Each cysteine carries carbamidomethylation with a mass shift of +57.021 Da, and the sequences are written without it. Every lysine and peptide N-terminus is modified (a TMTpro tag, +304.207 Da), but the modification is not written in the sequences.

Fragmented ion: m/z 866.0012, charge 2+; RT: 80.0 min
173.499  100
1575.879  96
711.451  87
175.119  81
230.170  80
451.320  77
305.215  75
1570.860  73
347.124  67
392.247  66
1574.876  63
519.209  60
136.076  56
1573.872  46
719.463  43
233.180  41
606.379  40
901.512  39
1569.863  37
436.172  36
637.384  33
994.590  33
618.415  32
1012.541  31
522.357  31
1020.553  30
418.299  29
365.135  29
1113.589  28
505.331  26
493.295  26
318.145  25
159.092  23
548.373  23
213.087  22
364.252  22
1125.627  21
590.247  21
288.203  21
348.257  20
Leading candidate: STLIGEDVNPLIR
Confidence in the match: high
Modified residues: only the fixed ones | Calculated mass: 1729.9899 Da | Intensity explained: 30% | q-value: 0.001 | From protein: DNA mismatch repair protein (Msh3, A0ABK0LER1) | Residues: 295-307 | Observed mass: 1729.988 Da | Order taken from the database: G5-D7, V8-L11
Peak annotations:
ion	m/z
y1+	175.119
y2+	288.203
cleaved tag	305.215
a1+	364.252
b1+	392.247
b2+	493.295
b3+	606.379
y6+	711.451
b4+	719.463
y9+	1012.541
b7+	1020.553
y10+	1125.627

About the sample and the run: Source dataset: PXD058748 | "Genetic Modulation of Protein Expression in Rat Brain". The sample analysed here came from Rattus norvegicus. Brain proteomes of two parental rat strains and 29 HXB/BXH recombinant inbred strains were profiled by TMT-based proteomics to map genetic regulation of protein expression. Runs are fractions of pooled TMT-labelled samples, so individual strains are mixed within each run. Conditions of this sample: material: whole brain. Proteolysis: trypsin. The instrument was Orbitrap Fusion, and the fragmentation method was HCD.